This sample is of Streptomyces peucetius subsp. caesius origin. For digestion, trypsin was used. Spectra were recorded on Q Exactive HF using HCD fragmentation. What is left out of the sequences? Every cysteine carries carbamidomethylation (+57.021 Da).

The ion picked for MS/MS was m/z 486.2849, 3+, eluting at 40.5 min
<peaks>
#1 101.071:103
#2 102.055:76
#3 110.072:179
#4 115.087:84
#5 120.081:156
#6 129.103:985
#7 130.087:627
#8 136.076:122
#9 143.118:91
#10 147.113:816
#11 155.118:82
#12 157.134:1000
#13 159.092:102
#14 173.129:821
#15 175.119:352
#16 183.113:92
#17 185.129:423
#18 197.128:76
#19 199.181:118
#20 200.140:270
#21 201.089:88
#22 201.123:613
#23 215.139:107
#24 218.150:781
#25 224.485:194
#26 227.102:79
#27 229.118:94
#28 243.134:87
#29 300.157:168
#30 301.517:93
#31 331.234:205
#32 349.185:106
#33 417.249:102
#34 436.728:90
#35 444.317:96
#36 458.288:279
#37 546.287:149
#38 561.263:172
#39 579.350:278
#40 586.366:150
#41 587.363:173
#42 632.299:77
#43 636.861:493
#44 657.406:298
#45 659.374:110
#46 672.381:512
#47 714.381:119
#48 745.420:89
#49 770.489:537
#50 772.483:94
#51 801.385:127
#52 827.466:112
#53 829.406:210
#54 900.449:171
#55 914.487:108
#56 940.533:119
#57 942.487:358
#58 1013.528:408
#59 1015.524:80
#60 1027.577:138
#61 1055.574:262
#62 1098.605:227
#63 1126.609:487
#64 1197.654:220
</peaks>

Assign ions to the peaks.
mz,ion
102.055,imm. E
129.103,y1-H2O
130.087,y1-NH3
147.113,y1
157.134,a2
185.129,b2
200.140,y2-H2O
201.123,y2-NH3
215.139,LE-CO internal
218.150,y2
229.118,DL internal
243.134,LE internal
300.157,b3
331.234,y3
444.317,y4
458.288,y8++
579.350,y10++
636.861,y11++
672.381,y12++
1013.528,b9
1027.577,y9-NH3
1126.609,b10

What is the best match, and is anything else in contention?
1. LADLESREVLLAK	confident

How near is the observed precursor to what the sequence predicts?
Theoretical m/z = 486.2838, thus error = +2.2 ppm.

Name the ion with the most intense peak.
The peak at m/z 157.134 is a2: the first 2 residues (LA), charge 1+, minus CO.

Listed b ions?
b2, b3, b9 and b10.